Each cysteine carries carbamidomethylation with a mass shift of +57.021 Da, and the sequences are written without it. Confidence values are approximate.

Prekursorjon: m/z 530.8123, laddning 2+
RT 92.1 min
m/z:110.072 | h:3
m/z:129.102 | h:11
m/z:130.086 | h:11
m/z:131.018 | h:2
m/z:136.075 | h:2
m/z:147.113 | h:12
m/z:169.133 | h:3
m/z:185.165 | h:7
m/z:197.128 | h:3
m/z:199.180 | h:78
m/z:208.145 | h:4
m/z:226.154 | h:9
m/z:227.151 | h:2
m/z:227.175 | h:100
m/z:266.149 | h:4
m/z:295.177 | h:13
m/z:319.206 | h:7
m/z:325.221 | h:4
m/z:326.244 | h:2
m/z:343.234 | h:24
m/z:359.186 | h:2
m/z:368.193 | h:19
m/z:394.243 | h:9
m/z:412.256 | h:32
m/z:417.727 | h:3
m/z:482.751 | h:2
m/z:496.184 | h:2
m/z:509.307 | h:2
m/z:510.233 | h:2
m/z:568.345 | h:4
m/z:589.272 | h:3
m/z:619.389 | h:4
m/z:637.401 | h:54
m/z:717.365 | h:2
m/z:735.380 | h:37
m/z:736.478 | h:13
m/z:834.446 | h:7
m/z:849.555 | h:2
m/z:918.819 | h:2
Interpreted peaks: 129.10 [y1-H2O]; 130.09 [y1-NH3]; 147.11 [y1]; 169.13 [internal VP-CO]; 197.13 [internal VP]; 199.18 [a2]; 226.15 [internal PK]; 227.18 [b2]; 319.21 [y6-H3PO4^2]; 325.22 [y3-H2O]; 326.24 [b3]; 343.23 [y3]; 359.19 [y6-H2O^2]; 368.19 [y6^2]; 412.26 [y4-H3PO4]; 417.73 [y7^2]; 510.23 [y4]; 589.27 [internal PKS(+79.97)PV]; 637.40 [y6-H3PO4]; 717.37 [y6-H2O]; 735.38 [y6]; 736.48 [y7-H3PO4]; 834.45 [y7]; 849.56 [y8-H3PO4]
Peptide call: ILVPKS(+79.97)PVK, probability 0.99
Modified residues: phosphorylation on S6 | Theoretical neutral mass: 1059.6093 Da | Explained intensity: 88% | Bond coverage: 5 of 8 | Protein match: Chromodomain Y-like protein (CDYL, Q9Y232) | Precursor neutral mass: 1059.610 Da

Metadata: The sample was taken from Homo sapiens. Recorded for this sample: health: multiple myeloma; strain: AMO-1; extract: phosphopeptide enrichment (Fe3+-IMAC). Digested with trypsin. The fragmentation method was HCD, and the measurements were made on Q Exactive Plus.